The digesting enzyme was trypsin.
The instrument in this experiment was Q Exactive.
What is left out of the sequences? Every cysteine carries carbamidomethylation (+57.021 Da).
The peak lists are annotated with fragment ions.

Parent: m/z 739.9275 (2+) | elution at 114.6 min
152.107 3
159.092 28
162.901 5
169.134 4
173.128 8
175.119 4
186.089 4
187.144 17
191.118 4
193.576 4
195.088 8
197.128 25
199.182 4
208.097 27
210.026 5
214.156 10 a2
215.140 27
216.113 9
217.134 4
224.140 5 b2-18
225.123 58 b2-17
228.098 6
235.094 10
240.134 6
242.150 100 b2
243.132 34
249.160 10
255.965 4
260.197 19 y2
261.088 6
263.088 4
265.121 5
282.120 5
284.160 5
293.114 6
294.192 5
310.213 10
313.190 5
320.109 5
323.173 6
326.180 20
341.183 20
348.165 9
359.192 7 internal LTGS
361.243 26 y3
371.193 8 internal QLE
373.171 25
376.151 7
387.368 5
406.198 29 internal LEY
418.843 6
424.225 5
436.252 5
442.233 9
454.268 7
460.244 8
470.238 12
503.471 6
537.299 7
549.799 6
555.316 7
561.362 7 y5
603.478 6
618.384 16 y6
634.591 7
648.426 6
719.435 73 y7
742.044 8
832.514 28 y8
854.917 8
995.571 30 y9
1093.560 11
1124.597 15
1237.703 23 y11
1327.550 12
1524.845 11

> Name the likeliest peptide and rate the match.
LQLEYLTGSLTIK (confidence 0.99)

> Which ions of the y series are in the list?
y2, y3, y5, y6, y7, y8, y9 and y11.

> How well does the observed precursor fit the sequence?
The calculated m/z is 739.9269, so the error is +0.8 ppm.

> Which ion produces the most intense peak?
The ion observed at m/z 242.150 is b2. It represents the first 2 residues (LQ), charge 1+.

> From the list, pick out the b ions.
b2.